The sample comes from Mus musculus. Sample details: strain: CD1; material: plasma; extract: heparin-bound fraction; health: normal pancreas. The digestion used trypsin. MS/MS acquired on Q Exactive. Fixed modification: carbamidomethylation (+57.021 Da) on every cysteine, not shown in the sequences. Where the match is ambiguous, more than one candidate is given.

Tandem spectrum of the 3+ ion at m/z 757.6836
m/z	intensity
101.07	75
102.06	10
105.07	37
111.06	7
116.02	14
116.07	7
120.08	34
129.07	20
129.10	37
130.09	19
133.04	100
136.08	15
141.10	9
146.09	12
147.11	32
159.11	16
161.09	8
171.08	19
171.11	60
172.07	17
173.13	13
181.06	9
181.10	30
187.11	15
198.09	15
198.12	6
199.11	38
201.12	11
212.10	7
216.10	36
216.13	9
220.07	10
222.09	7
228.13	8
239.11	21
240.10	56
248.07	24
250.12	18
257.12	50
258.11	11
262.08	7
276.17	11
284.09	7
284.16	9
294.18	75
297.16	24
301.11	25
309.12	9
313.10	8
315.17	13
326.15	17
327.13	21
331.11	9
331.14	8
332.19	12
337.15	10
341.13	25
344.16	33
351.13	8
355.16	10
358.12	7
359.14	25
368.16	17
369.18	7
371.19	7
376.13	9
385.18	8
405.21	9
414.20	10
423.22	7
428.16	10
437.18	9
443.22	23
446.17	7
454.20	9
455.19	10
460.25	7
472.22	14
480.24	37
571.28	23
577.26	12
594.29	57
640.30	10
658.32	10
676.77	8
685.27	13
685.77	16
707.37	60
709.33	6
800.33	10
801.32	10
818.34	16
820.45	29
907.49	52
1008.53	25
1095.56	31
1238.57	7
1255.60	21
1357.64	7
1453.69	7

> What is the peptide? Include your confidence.
VSQQQSCPTCSTSLLNGEFK [very strong]

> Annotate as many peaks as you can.
147.11 y1 | 294.18 y2 | 423.22 y3 | 480.24 y4 | 594.29 y5 | 707.37 y6 | 820.45 y7 | 907.49 y8 | 1008.53 y9 | 1095.56 y10 | 1255.60 y11 | 1453.69 y13 | 187.11 b2 | 315.17 b3 | 443.22 b4 | 571.28 b5 | 658.32 b6 | 818.34 b7 | 129.10 y1-H2O | 130.09 y1-NH3 | 276.17 y2-H2O | 405.21 y3-H2O | 577.26 y5-NH3 | 1238.57 y11-NH3 | 297.16 b3-H2O | 640.30 b6-H2O | 800.33 b7-H2O | 801.32 b7-NH3 | 159.11 a2 | 301.11 int(NGE) | 326.15 int(SQQ-H2O) | 341.13 int(CPT-H2O) | 344.16 int(SQQ) | 358.12 int(QSC-H2O) | 359.14 int(CPT) | 376.13 int(QSC) | 385.18 int(QQQ) | 414.20 int(LNGE) | 446.17 int(SCPT) | 472.22 int(SQQQ) | 101.07 immonium Q | 102.06 immonium E | 120.08 immonium F | 133.04 immonium C(cam)